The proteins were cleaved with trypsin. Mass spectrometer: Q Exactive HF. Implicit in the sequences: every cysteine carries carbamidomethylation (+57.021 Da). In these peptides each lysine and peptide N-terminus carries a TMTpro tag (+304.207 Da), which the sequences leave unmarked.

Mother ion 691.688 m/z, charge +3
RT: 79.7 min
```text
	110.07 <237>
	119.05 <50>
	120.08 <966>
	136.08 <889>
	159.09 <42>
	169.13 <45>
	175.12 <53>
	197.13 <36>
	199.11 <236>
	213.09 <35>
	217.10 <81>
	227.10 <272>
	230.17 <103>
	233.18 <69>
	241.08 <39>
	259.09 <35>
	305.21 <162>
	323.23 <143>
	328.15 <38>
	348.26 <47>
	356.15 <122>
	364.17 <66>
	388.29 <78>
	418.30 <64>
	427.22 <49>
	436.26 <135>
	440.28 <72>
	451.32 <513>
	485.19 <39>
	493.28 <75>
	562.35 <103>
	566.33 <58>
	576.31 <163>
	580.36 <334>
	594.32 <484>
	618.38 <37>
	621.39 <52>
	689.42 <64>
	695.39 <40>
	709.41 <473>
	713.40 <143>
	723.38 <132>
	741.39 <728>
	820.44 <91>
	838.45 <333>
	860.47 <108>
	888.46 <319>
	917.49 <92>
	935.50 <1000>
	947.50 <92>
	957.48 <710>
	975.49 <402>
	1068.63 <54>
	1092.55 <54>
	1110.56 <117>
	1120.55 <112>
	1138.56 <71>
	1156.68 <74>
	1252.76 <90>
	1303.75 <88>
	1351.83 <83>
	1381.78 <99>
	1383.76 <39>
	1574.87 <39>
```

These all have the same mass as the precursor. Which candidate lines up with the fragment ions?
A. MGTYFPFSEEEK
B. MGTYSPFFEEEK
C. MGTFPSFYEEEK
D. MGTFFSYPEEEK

(D)

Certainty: very strong
Peak labels: {"immonium F": 120.08, "immonium Y": 136.08, "internal-PE-CO": 199.11, "internal-PE": 227.10, "internal-EE-H2O": 241.08, "internal-EE": 259.09, "intact tag": 305.21, "internal-PEE": 356.15, "b1": 436.26, "y1": 451.32, "internal-PEEE": 485.19, "b2": 493.28, "y2-H2O": 562.35, "a3": 566.33, "b3-H2O": 576.31, "y2": 580.36, "b3": 594.32, "y3": 709.41, "a4": 713.40, "b4-H2O": 723.38, "b4": 741.39, "y4-H2O": 820.44, "y4": 838.45, "a5": 860.47, "b5": 888.46, "y5-H2O": 917.49, "y5": 935.50, "a6": 947.50, "b6-H2O": 957.48, "b6": 975.49, "a7": 1110.56, "b7-H2O": 1120.55, "b7": 1138.56}